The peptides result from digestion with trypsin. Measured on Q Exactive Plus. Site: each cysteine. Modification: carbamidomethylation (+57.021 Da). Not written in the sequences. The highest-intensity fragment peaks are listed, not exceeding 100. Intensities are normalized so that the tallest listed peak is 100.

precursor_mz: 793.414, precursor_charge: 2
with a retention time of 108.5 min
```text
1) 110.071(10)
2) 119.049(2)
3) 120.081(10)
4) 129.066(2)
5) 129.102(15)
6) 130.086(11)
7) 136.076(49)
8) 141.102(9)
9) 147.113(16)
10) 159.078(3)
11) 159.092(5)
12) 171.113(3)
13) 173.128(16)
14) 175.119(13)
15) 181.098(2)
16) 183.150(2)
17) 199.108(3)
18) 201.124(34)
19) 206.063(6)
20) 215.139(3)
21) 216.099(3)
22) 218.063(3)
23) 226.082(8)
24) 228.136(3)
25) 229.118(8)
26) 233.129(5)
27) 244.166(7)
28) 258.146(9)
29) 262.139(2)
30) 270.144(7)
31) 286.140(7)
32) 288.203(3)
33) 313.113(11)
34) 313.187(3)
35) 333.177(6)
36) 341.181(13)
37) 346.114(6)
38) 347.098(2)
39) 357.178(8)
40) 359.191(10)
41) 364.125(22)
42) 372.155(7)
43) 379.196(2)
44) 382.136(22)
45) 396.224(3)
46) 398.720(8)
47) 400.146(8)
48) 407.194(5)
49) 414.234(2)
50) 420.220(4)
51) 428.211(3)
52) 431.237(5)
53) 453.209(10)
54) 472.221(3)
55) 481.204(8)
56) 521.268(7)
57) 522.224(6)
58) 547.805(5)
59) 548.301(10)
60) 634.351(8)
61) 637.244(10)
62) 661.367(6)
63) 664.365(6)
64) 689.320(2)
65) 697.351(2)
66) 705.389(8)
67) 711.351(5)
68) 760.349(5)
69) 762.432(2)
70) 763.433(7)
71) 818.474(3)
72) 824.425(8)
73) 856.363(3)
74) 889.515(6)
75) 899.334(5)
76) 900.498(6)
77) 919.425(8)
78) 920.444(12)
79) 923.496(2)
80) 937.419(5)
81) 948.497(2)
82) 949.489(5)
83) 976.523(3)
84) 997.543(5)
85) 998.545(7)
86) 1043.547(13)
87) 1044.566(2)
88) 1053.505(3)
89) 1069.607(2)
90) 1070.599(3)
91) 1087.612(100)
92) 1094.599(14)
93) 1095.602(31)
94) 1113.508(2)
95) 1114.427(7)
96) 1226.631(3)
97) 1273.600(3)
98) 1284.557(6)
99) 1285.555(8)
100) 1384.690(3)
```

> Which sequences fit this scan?
(pyro)-QNSSVPTALALTSASR (secure)

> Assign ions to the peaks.
175.119,y1 +R
420.220,y4 +SAS
521.268,y5 +T
634.351,y6 +L
705.389,y7 +A
818.474,y8 +L
889.515,y9 +A
1087.612,y11 +PT
226.082,b2 +(pyro)-QN
313.113,b3 +S
400.146,b4 +S
1069.607,y11-H2O
382.136,b4-H2O
481.204,b5-H2O
270.144,internal PTA

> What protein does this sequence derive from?
Centrosomal protein of 170 kDa (Cep170, Q6A065), residues 850 to 865.